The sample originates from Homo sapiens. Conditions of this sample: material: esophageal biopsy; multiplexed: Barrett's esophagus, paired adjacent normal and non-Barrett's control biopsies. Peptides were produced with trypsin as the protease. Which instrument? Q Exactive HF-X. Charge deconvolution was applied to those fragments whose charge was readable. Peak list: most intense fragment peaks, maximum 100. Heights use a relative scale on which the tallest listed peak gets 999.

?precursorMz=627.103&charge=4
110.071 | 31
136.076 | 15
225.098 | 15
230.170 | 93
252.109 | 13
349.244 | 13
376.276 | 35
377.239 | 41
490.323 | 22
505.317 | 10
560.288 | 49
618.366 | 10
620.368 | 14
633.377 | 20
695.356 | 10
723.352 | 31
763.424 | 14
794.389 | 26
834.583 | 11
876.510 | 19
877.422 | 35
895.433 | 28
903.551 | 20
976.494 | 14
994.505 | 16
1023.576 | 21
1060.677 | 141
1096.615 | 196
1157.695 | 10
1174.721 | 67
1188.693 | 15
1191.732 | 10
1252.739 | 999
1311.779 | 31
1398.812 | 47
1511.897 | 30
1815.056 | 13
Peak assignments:
1060.677,y5+
230.170,whole tag
1174.721,y6+
560.288,b4+
1398.812,y8+
877.422,b7-H2O+
376.276,y1+
723.352,b5+
1311.779,y7+
110.071,H immonium
1511.897,y9+
895.433,b7+
794.389,b6+
994.505,b8+
136.076,Y immonium
976.494,b8-H2O+
834.583,y3+
695.356,a5+
1157.695,y6-NH3+
First choice: [TMT6plex]-ASGN[Deamidated]YATVISHNPETK[TMT6plex]K[TMT6plex]
ID confidence: 0.95
Mods: a TMT 6/10/11-plex tag on the N-terminus, deamidation on N4, a TMT 6/10/11-plex tag on K16 and a TMT 6/10/11-plex tag on K17
Chemical formula: C102[13C]12H184N25[15N]3O34
Monoisotopic mass: 2504.3843 Da
Intensity explained: 33%
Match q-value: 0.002
Source protein: Large ribosomal subunit protein uL2 (RPL8, P62917)
Position in protein: 129-145
Protein's organism: Homo sapiens